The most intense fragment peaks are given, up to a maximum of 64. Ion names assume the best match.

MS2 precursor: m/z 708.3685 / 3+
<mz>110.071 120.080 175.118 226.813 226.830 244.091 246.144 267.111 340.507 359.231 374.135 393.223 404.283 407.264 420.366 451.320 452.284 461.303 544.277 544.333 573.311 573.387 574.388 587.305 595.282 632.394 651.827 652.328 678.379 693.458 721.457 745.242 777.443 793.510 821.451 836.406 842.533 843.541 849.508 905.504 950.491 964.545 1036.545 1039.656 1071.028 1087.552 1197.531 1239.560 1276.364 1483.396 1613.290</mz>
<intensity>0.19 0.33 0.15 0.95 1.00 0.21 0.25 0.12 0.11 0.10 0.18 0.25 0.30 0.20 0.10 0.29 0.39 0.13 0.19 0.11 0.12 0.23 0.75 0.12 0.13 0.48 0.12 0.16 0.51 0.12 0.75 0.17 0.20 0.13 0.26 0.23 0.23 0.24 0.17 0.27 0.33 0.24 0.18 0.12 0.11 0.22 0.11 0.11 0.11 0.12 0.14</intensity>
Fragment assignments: imm H = 110.071 | imm F = 120.080 | y1 = 175.118 | y3 = 393.223 | b1 = 452.284 | y9^2 = 544.277 | b7^2 = 587.305 | y5 = 595.282 | b8^2 = 651.827 | b8^2 isotope = 652.328 | b3 = 678.379 | b4 = 777.443 | y7 = 821.451 | y14^2 = 836.406 | b5 = 905.504 | y8 = 950.491 | b6 = 1036.545 | y9 = 1087.552
Proposed peptides:
#1 (+304.21)-FPEVQMHEILSDFAR, probability 99%
Mods: a TMTpro tag on the N-terminus | Calculated mass: 2122.0842 Da | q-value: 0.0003 | Observed mass: 2122.084 Da | Residues the ladder does not order: P2-E3, S11-D12, F13-A14

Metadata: Peptides were produced with trypsin as the protease. These spectra were measured on Orbitrap Fusion Lumos.